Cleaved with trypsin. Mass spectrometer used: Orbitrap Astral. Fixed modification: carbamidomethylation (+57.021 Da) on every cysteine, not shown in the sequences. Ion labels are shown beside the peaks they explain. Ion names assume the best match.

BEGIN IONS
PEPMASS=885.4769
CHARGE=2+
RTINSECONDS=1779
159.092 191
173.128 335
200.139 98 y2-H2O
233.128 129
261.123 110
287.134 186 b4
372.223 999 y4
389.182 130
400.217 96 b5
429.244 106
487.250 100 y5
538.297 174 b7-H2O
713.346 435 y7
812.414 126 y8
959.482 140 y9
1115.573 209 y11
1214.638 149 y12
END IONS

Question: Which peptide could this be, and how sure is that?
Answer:
#1 ATGGIGVVGVFVPEDPGAK (confidence 99%)

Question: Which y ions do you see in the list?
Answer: y4, y5, y7, y8, y9, y11 and y12.

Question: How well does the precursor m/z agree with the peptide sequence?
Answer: The m/z calculates to 885.4753, so the error is +1.9 ppm.